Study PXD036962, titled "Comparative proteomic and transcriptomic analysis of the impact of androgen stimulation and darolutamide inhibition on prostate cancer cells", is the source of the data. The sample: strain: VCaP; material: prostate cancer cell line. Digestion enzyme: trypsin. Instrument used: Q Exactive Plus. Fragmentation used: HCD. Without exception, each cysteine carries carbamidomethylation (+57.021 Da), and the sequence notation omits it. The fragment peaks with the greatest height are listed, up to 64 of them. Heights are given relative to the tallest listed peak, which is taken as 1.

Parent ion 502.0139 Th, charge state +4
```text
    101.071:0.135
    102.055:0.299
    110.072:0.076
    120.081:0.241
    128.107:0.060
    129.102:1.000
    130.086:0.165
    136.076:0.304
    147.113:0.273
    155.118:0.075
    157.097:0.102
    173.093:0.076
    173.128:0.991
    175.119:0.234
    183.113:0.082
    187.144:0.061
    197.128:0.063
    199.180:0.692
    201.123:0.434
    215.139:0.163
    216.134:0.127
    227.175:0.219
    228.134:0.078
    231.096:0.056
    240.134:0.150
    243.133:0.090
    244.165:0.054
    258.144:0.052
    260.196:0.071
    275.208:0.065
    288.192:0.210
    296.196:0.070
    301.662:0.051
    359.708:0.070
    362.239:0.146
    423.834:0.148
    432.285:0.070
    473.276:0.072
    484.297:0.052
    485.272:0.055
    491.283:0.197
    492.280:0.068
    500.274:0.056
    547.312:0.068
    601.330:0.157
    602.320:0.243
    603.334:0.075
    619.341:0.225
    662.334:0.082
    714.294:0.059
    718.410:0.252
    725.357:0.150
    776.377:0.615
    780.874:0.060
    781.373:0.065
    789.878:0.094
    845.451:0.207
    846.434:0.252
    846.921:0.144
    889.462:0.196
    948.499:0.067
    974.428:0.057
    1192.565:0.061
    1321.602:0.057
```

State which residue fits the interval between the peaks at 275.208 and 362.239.
The match is serine (S): gap 87.031, residue mass 87.032.

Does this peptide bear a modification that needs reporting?
No.

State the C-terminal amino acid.
Lysine (K).

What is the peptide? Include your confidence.
LSILEKEDETEVQESKK 99%

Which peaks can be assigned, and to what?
[(129.102, "y(1)-18"), (173.128, "a(2)"), (201.123, "b(2)"), (102.055, "imm E"), (147.113, "y(1)"), (718.410, "y(6)"), (619.341, "y(5)"), (491.283, "y(4)"), (130.086, "y(1)-17"), (601.330, "y(5)-18"), (725.357, "y(12)^2"), (362.239, "y(3)"), (101.071, "imm Q"), (789.878, "y(13)^2"), (183.113, "b(2)-18"), (473.276, "y(4)-18"), (296.196, "b(3)-18"), (359.708, "y(6)^2"), (948.499, "y(8)"), (275.208, "y(2)"), (781.373, "y(13)-18^2 M+1"), (1192.565, "y(10)"), (780.874, "y(13)-18^2"), (1321.602, "y(11)"), (500.274, "internal-LEKE"), (301.662, "y(5)-17^2")]

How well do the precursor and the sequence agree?
The computed m/z is 502.0138; the error is therefore +0.1 ppm.

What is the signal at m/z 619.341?
The peak at m/z 619.341 is y(5): the last 5 residues (QESKK), charge 1+.

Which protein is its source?
A-kinase anchor protein 9 (AKAP9, Q99996), residues 2747 to 2763.